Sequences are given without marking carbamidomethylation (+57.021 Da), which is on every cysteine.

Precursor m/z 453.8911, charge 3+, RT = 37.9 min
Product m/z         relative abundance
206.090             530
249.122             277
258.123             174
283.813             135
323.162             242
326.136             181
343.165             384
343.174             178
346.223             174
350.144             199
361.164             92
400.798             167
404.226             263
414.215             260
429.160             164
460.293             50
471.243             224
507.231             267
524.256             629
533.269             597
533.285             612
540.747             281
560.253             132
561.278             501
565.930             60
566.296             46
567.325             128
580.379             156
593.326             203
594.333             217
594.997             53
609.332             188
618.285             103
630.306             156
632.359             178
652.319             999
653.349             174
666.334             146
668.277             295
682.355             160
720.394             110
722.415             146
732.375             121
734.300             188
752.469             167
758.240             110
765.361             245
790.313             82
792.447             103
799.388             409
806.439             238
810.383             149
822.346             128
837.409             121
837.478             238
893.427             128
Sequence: RADAFFGAWYR
Estimated confidence: 99%
Theoretical neutral mass: 1358.6520 Da
Matched intensity: 32%
Cleavages seen: 6 of 10
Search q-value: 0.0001
Organism: Caulobacter vibrioides
Order not fixed by the main ion series: R1-D3, W9-R11
Ions assigned: 343.174 b3+, 414.215 b4+, 507.231 y3-NH3+, 524.256 y3+, 533.285 a5+, 561.278 b5+, 652.319 y5+, 765.361 b7+, 799.388 y6+

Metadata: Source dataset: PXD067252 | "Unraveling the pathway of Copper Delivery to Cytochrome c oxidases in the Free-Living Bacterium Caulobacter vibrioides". Taxonomy: Caulobacter vibrioides NA1000. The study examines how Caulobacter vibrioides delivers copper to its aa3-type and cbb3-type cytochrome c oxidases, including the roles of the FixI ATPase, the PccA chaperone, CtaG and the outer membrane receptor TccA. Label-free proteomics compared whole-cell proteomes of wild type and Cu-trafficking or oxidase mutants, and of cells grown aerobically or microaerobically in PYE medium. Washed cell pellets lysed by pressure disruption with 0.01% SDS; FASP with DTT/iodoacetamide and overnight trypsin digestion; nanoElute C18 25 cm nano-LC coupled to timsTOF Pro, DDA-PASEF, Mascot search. Conditions of this sample: strain: NA1000; material: whole cells. Proteins were digested with trypsin. Mass spectrometer: timsTOF Pro.